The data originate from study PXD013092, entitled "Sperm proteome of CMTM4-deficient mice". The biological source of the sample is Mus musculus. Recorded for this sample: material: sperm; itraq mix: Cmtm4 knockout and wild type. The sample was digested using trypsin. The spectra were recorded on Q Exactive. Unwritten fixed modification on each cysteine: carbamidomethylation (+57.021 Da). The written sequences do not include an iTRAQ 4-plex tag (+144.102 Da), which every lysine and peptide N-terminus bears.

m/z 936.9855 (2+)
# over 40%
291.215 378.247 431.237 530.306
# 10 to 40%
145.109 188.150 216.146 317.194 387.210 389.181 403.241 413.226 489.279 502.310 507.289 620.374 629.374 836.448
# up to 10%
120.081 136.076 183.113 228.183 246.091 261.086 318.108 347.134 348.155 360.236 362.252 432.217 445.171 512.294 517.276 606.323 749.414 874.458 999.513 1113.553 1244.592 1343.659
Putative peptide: ATNVVMNYSEIESK
Reliability: 99%
Lower-ranked matches: -
Modifications: only the fixed ones
Elemental formula: C75[13C]6H133N19[15N]2O27S
Precursor error: +1.2 ppm
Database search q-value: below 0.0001
Measured neutral mass: 1871.956 Da
Peak identities: 291.215 = y1, 378.247 = y2, 507.289 = y3, 620.374 = y4, 749.414 = y5, 836.448 = y6, 999.513 = y7, 1113.553 = y8, 1244.592 = y9, 1343.659 = y10, 216.146 = b1, 317.194 = b2, 431.237 = b3, 530.306 = b4, 629.374 = b5, 874.458 = b7, 360.236 = y2-H2O, 489.279 = y3-H2O, 413.226 = b3-H2O, 512.294 = b4-H2O, 188.150 = a1, 403.241 = a3, 502.310 = a4, 246.091 = internal MN, 136.076 = immonium Y, 145.109 = intact tag